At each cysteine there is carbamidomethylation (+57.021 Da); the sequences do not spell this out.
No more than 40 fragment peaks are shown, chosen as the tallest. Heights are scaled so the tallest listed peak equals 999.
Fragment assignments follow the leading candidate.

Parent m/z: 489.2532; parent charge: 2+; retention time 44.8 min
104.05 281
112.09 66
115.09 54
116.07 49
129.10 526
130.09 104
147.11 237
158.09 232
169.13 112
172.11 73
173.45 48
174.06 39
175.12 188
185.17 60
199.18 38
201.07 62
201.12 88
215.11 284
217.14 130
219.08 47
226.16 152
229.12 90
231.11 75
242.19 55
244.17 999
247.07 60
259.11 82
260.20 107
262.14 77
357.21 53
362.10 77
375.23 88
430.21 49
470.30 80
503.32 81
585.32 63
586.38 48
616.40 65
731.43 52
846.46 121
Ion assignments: {"imm. M": 104.05, "y1-H2O": 129.10, "y1-NH3": 130.09, "y1": 147.11, "a2": 219.08, "b2": 247.07, "y2": 262.14, "y3-H2O": 357.21, "b3": 362.10, "y3": 375.23, "int(DIKL)": 470.30, "y4": 503.32, "y5": 616.40, "y6": 731.43, "y7": 846.46}
Call: MDDIKLDK (almost certain)
Elemental formula: C41H72N10O15S; Precursor mass error: +2.0 ppm; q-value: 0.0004; Measured neutral mass: 976.492 Da; Residues the ladder does not order: none

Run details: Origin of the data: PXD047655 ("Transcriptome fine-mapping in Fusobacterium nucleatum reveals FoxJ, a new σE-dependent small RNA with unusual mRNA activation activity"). The sample derives from Fusobacterium nucleatum subsp. nucleatum ATCC 23726. Experimental condition: strain: ATCC 23726; material: cells; genome: NZ_CP028109.1. The protease here was trypsin. The instrument in this experiment was Orbitrap Fusion; ions were fragmented by HCD.